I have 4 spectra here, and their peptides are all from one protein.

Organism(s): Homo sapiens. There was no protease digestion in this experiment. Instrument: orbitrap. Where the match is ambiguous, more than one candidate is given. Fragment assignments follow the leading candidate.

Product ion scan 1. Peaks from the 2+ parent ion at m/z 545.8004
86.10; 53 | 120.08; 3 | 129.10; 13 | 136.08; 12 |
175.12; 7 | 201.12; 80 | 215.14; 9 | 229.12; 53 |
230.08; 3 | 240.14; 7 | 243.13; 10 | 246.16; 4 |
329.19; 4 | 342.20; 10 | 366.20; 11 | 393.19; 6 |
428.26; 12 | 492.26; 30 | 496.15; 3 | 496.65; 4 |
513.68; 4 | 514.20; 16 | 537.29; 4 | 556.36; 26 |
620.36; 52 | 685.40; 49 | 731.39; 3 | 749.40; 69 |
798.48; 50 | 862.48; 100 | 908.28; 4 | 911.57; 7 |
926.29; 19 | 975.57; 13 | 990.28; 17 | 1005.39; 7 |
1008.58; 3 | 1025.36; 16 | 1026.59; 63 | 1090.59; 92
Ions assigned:
y1 175.12
y2 246.16
y3 393.19
y4 492.26
y5 620.36
y6 749.40
y7 862.48
y8 975.57
b2 229.12
b3 342.20
y3-CH4SO 329.19
y4-CH4SO 428.26
y5-CH4SO 556.36
y6-CH4SO 685.40
y6-H2O 731.39
y6-H2O^2+ 366.20
y7-CH4SO 798.48
y8-CH4SO 911.57
a2 201.12
parent-NH3^2+ 537.29
parent 1090.59
internal IE-CO 215.14
internal IE 243.13
immonium L/I 86.10
Interpretation: DIIEKVM(+15.99)AR
Estimated probability: 99%

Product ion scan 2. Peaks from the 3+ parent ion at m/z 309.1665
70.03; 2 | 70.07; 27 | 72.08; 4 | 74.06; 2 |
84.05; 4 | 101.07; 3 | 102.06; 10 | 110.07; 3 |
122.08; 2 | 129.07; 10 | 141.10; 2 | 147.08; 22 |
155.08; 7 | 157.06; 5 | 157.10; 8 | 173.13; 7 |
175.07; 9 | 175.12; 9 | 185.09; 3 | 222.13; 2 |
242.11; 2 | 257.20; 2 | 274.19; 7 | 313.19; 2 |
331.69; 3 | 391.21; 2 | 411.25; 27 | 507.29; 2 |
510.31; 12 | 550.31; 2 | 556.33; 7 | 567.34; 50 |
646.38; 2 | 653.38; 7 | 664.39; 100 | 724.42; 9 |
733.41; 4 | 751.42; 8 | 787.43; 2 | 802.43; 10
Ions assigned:
y1 175.12
y2 274.19
y3 411.25
y4 510.31
y5 567.34
y6 664.39
y6^3+ 222.13
y7 751.42
b2 175.07
y5-NH3 550.31
y7-H2O 733.41
b2-H2O 157.06
a2 147.08
internal PG 155.08
internal GV 157.10
internal SP 185.09
internal SPG 242.11
internal PGVH 391.21
immonium P 70.07
immonium V 72.08
immonium H 110.07
Interpretation: SSSPGVHVR
Estimated probability: 99%

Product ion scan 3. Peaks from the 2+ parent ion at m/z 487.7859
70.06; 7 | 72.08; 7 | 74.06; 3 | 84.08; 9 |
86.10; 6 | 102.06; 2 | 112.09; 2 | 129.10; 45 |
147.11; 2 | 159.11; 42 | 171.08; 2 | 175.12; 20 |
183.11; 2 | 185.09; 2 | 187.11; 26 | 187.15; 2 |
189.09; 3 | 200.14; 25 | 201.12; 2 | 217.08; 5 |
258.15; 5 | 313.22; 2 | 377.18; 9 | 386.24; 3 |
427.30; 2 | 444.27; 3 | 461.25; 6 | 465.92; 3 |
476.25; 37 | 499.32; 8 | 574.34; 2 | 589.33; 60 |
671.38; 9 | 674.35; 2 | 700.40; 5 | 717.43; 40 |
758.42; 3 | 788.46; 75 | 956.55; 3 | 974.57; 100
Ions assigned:
y1 175.12
y3 377.18
y4 476.25
y5 589.33
y6 717.43
y7 788.46
y8^2+ 444.27
b2 187.11
b3 258.15
b4 386.24
b5 499.32
y6-NH3 700.40
a2 159.11
parent 974.57
internal AK 200.14
internal AKI 313.22
immonium V 72.08
immonium K-NH3 84.08
immonium L/I 86.10
immonium R-NH3 112.09
Interpretation: SVAKIVSDR
Estimated probability: 99%

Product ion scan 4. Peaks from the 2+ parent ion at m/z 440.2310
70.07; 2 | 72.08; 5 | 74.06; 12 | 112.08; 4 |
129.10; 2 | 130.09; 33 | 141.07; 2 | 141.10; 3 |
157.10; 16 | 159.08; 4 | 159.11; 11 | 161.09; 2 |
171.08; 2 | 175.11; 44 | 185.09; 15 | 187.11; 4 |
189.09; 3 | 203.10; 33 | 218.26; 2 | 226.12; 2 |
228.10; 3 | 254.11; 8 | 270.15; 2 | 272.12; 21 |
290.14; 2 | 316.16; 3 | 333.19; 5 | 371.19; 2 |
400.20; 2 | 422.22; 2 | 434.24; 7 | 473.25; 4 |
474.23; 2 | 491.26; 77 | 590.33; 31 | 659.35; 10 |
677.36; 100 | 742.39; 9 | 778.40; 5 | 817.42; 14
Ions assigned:
y3 333.19
y4 434.24
y5 491.26
y6 590.33
y7 677.36
y8 778.40
b2 203.10
b3 290.14
y3-NH3 316.16
y5-H2O 473.25
y5-NH3 474.23
y7-H2O 659.35
b2-H2O 185.09
b3-H2O 272.12
b4-H2O 371.19
a1 74.06
a2 175.11
internal VG-CO 129.10
internal GT-H2O 141.07
internal VG 157.10
internal GT 159.08
internal SV-CO 159.11
internal TS-CO 161.09
internal TS-H2O 171.08
internal SV 187.11
internal TS 189.09
immonium V 72.08
Interpretation: TTSVGTGTR
Estimated probability: 99%

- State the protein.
  Tuberin (TSC2, P49815).